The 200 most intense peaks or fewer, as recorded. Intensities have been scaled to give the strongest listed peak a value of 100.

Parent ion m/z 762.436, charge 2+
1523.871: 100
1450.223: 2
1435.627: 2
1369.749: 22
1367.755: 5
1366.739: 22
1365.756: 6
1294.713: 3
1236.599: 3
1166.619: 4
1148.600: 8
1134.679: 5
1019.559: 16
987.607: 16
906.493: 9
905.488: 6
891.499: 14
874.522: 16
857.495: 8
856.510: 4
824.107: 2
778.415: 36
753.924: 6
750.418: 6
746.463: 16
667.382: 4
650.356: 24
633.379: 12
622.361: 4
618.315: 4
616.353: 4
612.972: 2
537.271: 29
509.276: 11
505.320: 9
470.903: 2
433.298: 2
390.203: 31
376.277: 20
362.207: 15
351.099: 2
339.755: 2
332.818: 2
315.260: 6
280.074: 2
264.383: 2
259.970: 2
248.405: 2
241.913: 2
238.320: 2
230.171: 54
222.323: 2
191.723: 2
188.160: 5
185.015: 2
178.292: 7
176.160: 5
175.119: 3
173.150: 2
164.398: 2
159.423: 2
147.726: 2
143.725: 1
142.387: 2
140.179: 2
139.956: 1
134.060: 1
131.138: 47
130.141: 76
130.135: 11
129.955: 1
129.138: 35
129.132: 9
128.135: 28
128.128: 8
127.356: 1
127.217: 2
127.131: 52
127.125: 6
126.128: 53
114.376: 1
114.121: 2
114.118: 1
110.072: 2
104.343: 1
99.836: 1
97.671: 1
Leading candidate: [+229.1629]-C[+57.0215]FIQLQEK[+229.1629], 0.99
Mods: a TMT 6/10/11-plex tag on the N-terminus, carbamidomethylation on C1 and a TMT 6/10/11-plex tag on K8
Formula: C63[13C]8H116N14[15N]2O18S
Calculated monoisotopic mass: 1522.8583 Da
Bonds covered: 7 of 7
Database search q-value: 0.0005
Protein match: Cytochrome P450 2B9 (Cyp2b9, P12790)
Species: Mus musculus
Residues whose order the peaks leave open: none
Annotation: y1 at 376.277 | y2 at 505.320 | y3 at 633.379 | y4 at 746.463 | y5 at 874.522 | y6 at 987.607 | y7 at 1134.679 | b1 at 390.203 | b2 at 537.271 | b3 at 650.356 | b4 at 778.415 | b5 at 891.499 | b6 at 1019.559 | b7 at 1148.600 | y3-NH3 at 616.353 | y5-H2O at 856.510 | y5-NH3 at 857.495 | a1 at 362.207 | a2 at 509.276 | a3 at 622.361 | a4 at 750.418 | precursor-NH3^2 at 753.924 | precursor at 1523.871 | tag ion at 230.171 | reporter ion at 126.128 | reporter ion at 127.125 | reporter ion at 127.131 | reporter ion at 128.128 | reporter ion at 128.135 | reporter ion at 129.132 | reporter ion at 129.138 | reporter ion at 130.135 | reporter ion at 130.141 | reporter ion at 131.138

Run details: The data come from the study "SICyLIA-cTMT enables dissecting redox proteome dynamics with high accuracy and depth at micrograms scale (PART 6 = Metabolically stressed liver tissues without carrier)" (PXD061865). Organism: Mus musculus. Recorded for this sample: strain: C57BL/6J background; material: liver; tmt channels: wild type and ob/ob mouse livers. The sample was digested using trypsin. Which instrument? Orbitrap Fusion Lumos. These are deconvoluted peaks, so an ion of higher charge, the precursor included, can appear at its 1+ m/z.